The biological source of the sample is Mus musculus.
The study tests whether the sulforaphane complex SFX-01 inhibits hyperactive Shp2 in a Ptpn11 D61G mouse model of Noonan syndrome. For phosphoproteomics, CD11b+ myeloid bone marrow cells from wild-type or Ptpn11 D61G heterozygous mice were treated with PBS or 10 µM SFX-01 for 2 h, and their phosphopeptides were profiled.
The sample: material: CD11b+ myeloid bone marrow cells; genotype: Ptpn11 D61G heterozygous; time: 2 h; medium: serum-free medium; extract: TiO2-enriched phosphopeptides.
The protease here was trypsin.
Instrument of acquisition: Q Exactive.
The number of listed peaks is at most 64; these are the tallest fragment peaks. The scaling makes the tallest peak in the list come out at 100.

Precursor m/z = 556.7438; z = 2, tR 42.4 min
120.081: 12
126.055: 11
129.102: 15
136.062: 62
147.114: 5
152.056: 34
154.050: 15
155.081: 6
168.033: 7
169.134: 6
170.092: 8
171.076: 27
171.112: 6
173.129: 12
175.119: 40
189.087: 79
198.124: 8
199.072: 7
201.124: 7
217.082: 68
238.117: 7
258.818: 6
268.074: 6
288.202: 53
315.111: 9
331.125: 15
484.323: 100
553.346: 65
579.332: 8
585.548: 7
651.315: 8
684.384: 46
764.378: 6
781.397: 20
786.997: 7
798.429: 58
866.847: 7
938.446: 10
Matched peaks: y1 +R = 175.119; y2 +L = 288.202; y4 +PV = 484.323; y5 +S(+79.97) = 651.315; b2 +SE = 217.082; b3 +N = 331.125; y5-H3PO4 = 553.346; y6-H3PO4 = 684.384; y7-H3PO4 = 798.429; b2-H2O = 199.072; a2 = 189.087
Candidates, best first:
- SENMS(+79.97)PVLR 99%
Formula: C42H74N13O18PS
Calculated mass: 1111.4733 Da
Intensity explained: 62%
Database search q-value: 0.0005
Organism: Mus musculus